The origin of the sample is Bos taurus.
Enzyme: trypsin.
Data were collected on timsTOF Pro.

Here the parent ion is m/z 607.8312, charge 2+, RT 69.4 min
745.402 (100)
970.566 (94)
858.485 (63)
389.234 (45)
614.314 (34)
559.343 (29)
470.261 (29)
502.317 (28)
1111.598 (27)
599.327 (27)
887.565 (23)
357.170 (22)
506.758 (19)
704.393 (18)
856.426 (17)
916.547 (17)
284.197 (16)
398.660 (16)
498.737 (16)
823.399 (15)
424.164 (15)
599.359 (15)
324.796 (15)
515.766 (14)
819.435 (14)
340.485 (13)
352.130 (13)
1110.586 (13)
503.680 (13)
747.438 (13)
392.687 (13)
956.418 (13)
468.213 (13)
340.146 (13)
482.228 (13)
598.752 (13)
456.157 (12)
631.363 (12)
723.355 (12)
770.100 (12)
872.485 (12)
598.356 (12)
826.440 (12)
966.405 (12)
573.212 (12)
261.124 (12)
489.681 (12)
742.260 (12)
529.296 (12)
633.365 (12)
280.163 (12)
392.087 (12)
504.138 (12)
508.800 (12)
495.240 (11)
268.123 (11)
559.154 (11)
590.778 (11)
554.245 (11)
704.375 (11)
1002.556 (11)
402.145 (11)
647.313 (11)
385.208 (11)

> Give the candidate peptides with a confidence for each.
NELLNEILEK, probability 0.99

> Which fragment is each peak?
y3 = 389.234, y4 = 502.317, y5 = 631.363, y6 = 745.402, y7 = 858.485, b3 = 357.170, b4 = 470.261, b7 = 826.440, b3-17 = 340.146, precursor-17^2 = 599.327

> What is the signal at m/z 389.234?
At m/z 389.234 the ion is y3, which denotes the last 3 residues (LEK), charge 1+.

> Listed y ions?
y3, y4, y5, y6 and y7.